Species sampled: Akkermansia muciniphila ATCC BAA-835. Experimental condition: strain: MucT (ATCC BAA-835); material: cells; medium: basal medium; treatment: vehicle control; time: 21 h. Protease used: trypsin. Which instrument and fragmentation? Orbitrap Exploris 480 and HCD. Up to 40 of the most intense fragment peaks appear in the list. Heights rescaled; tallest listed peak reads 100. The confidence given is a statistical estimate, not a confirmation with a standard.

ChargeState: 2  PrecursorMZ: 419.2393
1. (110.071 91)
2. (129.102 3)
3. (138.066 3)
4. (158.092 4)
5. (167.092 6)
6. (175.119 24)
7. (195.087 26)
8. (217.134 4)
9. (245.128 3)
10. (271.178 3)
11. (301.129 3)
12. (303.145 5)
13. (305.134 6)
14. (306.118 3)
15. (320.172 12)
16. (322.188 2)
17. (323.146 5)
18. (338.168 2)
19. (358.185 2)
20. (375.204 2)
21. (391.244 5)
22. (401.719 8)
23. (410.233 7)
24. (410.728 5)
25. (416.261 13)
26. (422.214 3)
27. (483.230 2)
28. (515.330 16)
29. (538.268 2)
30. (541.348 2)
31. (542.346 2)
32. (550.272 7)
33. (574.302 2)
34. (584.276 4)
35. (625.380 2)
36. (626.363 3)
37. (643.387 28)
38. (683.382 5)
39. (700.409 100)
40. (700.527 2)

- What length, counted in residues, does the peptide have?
  7 residues in total.

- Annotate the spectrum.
  175.12,y1
700.41,y6
550.27,b5
158.09,y1-17
271.18,y2-17
683.38,y6-17
410.23,precursor-18^2
410.73,precursor-17^2
110.07,imm. H

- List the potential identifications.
  HVQNALR (highly likely)

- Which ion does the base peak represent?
  For m/z 700.409, the assignment is y6: the last 6 residues (VQNALR), charge 1+.